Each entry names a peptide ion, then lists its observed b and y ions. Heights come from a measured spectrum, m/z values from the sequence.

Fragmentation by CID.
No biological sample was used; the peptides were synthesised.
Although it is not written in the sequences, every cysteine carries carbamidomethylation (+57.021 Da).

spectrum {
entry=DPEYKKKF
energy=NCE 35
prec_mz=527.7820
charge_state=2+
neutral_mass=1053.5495
Product m/z,RelativeIntensity,annotation
294.1812,2,y2+
342.1296,2,b3+
422.2762,3,y3+
445.2425,12,b7++
470.2686,100,y7++
505.1929,2,b4+
713.4344,3,y5+
761.3828,2,b6+
}

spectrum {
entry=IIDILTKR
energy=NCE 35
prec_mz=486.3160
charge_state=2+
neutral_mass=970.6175
Product m/z,RelativeIntensity,annotation
175.1190,9,y1+
227.1754,16,b2+
259.1765,1,y4++
303.2139,4,y2+
315.7185,6,y5++
342.2024,27,b3+
373.2320,33,y6++
404.2616,24,y3+
429.7740,31,y7++
455.2864,14,b4+
517.3456,37,y4+
568.3705,3,b5+
630.4297,22,y5+
669.4182,2,b6+
745.4567,100,y6+
797.5131,2,b7+
858.5407,6,y7+
}

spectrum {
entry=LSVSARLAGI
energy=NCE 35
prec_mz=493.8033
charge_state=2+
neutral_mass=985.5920
Product m/z,RelativeIntensity,annotation
189.1234,24,y2+
201.1234,17,b2+
260.1605,5,y3+
300.1918,3,b3+
364.2267,1,b7++
373.2445,6,y4+
387.2238,9,b4+
393.7452,50,y8++
399.7452,6,b8++
428.2560,17,b9++
437.2613,8,y9++
458.2609,6,b5+
529.3456,19,y5+
600.3828,34,y6+
614.3621,12,b6+
687.4148,100,y7+
727.4461,21,b7+
786.4832,61,y8+
798.4832,68,b8+
855.5047,17,b9+
873.5153,15,y9+
}